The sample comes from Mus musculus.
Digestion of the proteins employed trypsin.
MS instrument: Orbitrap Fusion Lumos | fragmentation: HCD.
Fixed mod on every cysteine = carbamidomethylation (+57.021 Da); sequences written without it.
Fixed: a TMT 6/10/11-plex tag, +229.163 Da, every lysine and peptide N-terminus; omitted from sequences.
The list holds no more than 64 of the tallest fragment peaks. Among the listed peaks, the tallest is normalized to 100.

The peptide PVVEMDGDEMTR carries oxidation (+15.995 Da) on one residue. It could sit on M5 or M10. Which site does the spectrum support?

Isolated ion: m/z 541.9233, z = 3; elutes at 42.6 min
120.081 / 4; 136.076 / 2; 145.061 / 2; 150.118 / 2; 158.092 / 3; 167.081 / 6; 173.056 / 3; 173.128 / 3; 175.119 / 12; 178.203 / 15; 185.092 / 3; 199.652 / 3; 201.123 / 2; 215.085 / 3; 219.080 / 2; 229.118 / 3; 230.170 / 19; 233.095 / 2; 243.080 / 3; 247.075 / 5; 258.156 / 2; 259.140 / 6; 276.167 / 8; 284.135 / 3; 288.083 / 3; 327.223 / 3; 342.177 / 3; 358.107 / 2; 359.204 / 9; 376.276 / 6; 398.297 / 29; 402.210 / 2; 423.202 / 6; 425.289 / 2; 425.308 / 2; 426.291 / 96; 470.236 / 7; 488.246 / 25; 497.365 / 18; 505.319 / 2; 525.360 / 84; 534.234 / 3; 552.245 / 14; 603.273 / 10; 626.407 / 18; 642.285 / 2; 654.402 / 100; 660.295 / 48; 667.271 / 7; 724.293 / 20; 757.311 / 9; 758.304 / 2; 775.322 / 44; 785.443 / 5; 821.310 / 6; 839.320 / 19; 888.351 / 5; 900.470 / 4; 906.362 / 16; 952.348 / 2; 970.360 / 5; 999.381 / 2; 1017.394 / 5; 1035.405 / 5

The evidence from y4 at 552.245, y6 at 724.293 and y7 at 839.320 fits M10 and not M5. Site: M10. Peptide: PVVEMDGDEM[Oxidation]TR.

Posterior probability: 99%
Labelled peaks:
175.119  y1
276.167  y2
423.202  y3
552.245  y4
667.271  y5
724.293  y6
839.320  y7
970.360  y8
327.223  b1
426.291  b2
525.360  b3
654.402  b4
785.443  b5
900.470  b6
158.092  y1-17
258.156  y2-18
259.140  y2-17
359.204  y3-64
488.246  y4-64
534.234  y4-18
603.273  y5-64
660.295  y6-64
775.322  y7-64
821.310  y7-18
906.362  y8-64
952.348  y8-18
1035.405  y9-64
398.297  a2
497.365  a3
626.407  a4
145.061  int. DG-28
173.056  int. DG
201.123  int. VE-28
219.080  int. MD-28
229.118  int. VE
247.075  int. MD
288.083  int. DGD
230.170  whole tag